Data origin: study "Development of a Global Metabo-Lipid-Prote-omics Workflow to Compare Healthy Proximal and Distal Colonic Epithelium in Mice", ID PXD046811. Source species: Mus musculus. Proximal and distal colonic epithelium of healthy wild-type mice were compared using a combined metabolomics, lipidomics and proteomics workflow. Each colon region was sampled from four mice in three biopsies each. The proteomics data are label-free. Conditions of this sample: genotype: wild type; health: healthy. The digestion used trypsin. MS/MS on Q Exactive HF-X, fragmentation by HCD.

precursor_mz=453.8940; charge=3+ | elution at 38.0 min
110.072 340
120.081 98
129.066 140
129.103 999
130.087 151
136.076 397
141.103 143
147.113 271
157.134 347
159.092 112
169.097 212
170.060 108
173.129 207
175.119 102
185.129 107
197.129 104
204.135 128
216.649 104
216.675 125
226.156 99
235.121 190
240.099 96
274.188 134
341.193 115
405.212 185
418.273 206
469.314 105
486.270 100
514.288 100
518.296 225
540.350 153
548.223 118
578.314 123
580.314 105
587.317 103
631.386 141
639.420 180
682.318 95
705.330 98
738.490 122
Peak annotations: 147.113 is y1+ | 405.212 is y4+ | 518.296 is y5+ | 631.386 is y6+ | 129.103 is y1-H2O+ | 130.087 is y1-NH3+ | 240.099 is b2-NH3+ | 548.223 is b5-H2O+ | 110.072 is H immonium | 136.076 is Y immonium
First choice: QQGDHYILNGSK (very likely, 90%)
Molecular formula: C58H90N18O20; Theoretical neutral mass: 1358.6579 Da; Intensity explained: 42%; Bond coverage: 4 of 11; Observed mass: 1358.660 Da; Residues the ladder does not order: Q1-Y6, N9-S11